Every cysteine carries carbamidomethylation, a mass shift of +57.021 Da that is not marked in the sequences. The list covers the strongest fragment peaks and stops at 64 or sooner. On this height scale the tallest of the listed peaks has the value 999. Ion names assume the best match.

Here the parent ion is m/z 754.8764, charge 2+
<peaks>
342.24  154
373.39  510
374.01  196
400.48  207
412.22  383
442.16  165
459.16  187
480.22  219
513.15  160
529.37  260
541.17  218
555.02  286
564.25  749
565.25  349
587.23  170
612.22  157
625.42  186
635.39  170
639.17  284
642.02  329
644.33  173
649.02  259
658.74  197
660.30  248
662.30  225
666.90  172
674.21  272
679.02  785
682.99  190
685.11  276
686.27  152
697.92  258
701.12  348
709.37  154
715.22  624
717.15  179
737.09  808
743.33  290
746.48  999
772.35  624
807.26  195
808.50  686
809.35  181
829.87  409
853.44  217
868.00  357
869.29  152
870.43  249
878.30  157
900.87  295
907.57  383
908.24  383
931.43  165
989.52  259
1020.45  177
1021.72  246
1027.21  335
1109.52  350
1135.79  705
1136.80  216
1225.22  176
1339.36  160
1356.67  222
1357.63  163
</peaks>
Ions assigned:
564.25: y4+
808.50: y6+ +ED
907.57: y7+ +V
1020.45: y8+ +L
1135.79: y9+ +D
697.92: y11++ +MQ
374.01: b3+ +NMQ
701.12: b6+ +DLV
1356.67: b11+
662.30: y5-NH3+
679.02: b11++ or y5+
565.25: y4+ isotope
809.35: y6+ isotope
1136.80: y9+ isotope
1357.63: b11+ isotope
ID: NMQDLVEDYK[Label:13C(6)]NK[Label:13C(6)]
Conf.: very strong
Formula: C51[13C]12H101N17O23S
Calculated mass: 1507.7380 Da
Mass error: +0.2 ppm
Cleavages seen: 7 of 11
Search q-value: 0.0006
Protein: Keratin, type II cytoskeletal 5 (Krt5, Q922U2)
Residues: 240-251
Protein's organism: Mus musculus
Measured neutral mass: 1507.738 Da

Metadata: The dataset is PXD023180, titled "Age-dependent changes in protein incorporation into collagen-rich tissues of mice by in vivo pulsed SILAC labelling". Species of origin: Mus musculus. The sample: treatment: pulsed SILAC heavy lysine diet. Protease used: trypsin. Fragmentation was carried out by CID. Fragment m/z values are accurate only to about 0.5.